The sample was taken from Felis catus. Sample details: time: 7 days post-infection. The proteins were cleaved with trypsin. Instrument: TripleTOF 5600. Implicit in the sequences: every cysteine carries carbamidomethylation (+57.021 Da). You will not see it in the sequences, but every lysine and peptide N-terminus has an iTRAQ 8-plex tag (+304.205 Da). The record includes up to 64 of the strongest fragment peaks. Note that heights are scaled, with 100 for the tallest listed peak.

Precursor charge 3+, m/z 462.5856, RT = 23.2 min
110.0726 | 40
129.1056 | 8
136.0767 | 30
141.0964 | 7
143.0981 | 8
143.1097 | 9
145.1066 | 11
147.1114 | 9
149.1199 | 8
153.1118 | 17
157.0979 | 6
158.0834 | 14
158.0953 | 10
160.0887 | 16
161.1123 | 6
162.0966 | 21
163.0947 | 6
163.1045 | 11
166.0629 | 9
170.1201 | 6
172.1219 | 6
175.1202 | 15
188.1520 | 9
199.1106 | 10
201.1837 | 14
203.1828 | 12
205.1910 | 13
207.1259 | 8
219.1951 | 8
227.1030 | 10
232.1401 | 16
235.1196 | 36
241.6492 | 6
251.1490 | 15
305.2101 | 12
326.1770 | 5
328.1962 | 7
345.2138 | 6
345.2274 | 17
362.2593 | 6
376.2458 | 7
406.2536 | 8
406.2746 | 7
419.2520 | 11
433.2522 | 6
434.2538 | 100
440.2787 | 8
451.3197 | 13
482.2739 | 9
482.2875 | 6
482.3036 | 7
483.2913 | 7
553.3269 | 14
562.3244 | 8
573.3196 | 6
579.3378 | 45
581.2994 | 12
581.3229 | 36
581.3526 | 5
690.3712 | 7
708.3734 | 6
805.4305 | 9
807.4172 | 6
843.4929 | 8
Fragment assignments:
| m/z | ion |
|---|---|
| 175.1202 | y1+ +R |
| 232.1401 | y2+ +G |
| 345.2274 | y3+ +L |
| 482.2875 | y4+ +H |
| 241.6492 | y4++ |
| 579.3378 | y5+ +P |
| 708.3734 | y6+ +E |
| 805.4305 | y7+ +P |
| 434.2538 | b1+ +E |
| 581.3229 | b2+ +F |
| 807.4172 | b4+ +PE |
| 158.0953 | y1-NH3+ |
| 328.1962 | y3-NH3+ |
| 690.3712 | y6-H2O+ |
| 406.2536 | a1+ |
| 553.3269 | a2+ |
| 207.1259 | PH-CO internal |
| 227.1030 | PE internal |
| 235.1196 | PH internal |
| 251.1490 | HL internal |
| 110.0726 | imm(H) |
| 305.2101 | cleaved tag |
ID: EFPEPHLGR
Match confidence: 99%
Not ruled out: n/a
PTMs: only the fixed ones
Elemental formula: C56[13C]7H96N17[15N]O17
Precursor mass error: -4.1 ppm
Backbone bonds with an ion: 8 of 8
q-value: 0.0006
Taxon: Felis catus
Residues the ladder does not order: none